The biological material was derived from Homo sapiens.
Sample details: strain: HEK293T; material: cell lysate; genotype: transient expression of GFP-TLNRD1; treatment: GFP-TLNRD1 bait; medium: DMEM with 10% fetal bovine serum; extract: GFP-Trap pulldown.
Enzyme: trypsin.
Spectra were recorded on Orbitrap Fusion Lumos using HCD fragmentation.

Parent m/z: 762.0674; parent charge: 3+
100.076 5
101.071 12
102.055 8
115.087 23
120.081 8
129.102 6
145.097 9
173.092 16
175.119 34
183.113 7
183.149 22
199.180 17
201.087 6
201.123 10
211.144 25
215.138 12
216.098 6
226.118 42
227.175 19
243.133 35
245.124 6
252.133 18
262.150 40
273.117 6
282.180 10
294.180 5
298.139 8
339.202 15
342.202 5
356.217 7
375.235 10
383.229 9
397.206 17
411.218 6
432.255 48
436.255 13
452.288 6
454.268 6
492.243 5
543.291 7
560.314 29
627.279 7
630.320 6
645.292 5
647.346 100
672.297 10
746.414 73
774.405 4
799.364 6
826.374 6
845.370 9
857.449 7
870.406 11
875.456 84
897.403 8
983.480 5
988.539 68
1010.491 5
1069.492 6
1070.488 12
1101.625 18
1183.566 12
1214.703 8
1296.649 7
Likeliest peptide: ATPLADM[+15.9949]T[+27.9949]PQLLLEVSQGLSR [likely]
Observed mass: 2283.180 Da
Assigned peaks:
100.076 5 n/a
101.071 12 imm Q
102.055 8 imm E
115.087 23 n/a
120.081 8 n/a
129.102 6 n/a
145.097 9 a2
173.092 16 b2
175.119 34 y1
183.113 7 int LS-H2O
183.149 22 int PL-CO
199.180 17 int LL-CO
201.087 6 n/a
201.123 10 int LS
211.144 25 int PL
215.138 12 int LE-CO
216.098 6 int SQ
226.118 42 int PQ
227.175 19 int LL
243.133 35 int LE
245.124 6 y2-NH3
252.133 18 b3-H2O
262.150 40 y2
273.117 6 int SQG
282.180 10 int PLA
294.180 5 n/a
298.139 8 n/a
339.202 15 int PQL
342.202 5 int LEV
356.217 7 int LLE
375.235 10 y3
383.229 9 b4
397.206 17 int PLAD
411.218 6 n/a
432.255 48 y4
436.255 13 b5-H2O
452.288 6 int PQLL
454.268 6 b5
492.243 5 n/a
543.291 7 y5-NH3
560.314 29 y5
627.279 7 n/a
630.320 6 y6-NH3
645.292 5 n/a
647.346 100 y6
672.297 10 n/a
746.414 73 y7
774.405 4 n/a
799.364 6 n/a
826.374 6 n/a
845.370 9 b8
857.449 7 y8-H2O
870.406 11 n/a
875.456 84 y8
897.403 8 n/a
983.480 5 n/a
988.539 68 y9
1010.491 5 n/a
1069.492 6 n/a
1070.488 12 b10
1101.625 18 y10
1183.566 12 b11
1214.703 8 y11
1296.649 7 b12